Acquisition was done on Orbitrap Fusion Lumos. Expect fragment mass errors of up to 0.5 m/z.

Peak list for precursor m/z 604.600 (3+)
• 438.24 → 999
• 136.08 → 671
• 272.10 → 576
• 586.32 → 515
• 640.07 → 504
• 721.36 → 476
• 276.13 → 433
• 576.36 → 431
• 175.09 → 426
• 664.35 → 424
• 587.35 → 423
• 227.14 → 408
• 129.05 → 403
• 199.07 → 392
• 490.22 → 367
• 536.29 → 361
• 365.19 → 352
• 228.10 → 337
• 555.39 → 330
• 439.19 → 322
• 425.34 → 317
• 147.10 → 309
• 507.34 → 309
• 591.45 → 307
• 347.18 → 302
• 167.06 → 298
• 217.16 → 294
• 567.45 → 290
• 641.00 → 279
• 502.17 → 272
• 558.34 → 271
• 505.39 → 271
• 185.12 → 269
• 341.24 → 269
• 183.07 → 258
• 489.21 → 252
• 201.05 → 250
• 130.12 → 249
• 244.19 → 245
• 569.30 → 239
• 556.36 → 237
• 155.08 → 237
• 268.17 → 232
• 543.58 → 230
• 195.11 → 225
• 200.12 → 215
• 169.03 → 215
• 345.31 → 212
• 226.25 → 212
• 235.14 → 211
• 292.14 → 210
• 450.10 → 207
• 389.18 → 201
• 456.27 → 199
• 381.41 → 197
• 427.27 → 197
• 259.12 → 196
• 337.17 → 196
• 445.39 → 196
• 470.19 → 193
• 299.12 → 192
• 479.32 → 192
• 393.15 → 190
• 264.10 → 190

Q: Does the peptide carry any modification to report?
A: Yes - phosphorylation on S14.

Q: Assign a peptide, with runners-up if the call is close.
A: FQVDISSSEGPEPS(ph)PR
Match confidence: 99%

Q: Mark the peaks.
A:
- 175.09: y1
- 272.10: y2
- 439.19: y3
- 536.29: y4
- 276.13: b2
- 490.22: b4
- 341.24: y3-H3PO4
- 438.24: y4-H3PO4
- 664.35: y6-H3PO4
- 721.36: y7-H3PO4
- 259.12: b2-NH3
- 347.18: a3

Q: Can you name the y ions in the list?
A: y1, y2, y3 and y4.